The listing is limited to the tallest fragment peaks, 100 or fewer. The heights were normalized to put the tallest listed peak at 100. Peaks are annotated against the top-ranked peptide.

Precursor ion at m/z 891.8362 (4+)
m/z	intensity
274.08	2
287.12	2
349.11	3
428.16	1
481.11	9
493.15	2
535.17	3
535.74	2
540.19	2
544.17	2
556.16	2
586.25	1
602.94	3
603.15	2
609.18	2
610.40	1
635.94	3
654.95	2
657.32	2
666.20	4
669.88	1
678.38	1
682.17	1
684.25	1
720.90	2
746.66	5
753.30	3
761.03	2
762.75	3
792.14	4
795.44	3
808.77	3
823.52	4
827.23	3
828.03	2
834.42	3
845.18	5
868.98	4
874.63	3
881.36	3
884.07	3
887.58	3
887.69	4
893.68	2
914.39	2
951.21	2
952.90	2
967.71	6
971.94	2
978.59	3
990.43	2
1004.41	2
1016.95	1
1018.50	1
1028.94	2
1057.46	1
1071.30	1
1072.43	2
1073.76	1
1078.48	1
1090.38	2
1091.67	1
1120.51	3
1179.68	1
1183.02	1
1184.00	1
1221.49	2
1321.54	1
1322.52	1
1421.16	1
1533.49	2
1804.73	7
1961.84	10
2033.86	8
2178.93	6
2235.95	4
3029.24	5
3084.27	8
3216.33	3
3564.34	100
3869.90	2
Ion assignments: 586.25 y4; 657.32 y10^2; 1804.73 y14; 2178.93 y18; 2235.95 y19 +G; 1183.02 y20^2 +E; 3084.27 y26; 481.11 b3 +C[Cysteinyl]EE; 666.20 b5 +GQ; 1533.49 b12; 684.25 y5-NH3; 887.58 p-NH3^4; 3564.34 p
Proposed sequence: C[Cysteinyl]EEGQC[Carbamidomethyl]VC[Carbamidomethyl]DEGFAGVDC[Carbamidomethyl]SEKRC[Carbamidomethyl]PADC[Carbamidomethyl]HNR [40%]
Precursor neutral mass: 3563.316 Da

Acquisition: The sample originates from Homo sapiens. Proteins were cut into peptides with trypsin. The spectra were recorded on timsTOF Pro. Multiply charged fragments may be listed at their singly charged m/z, since the data were charge-deconvoluted.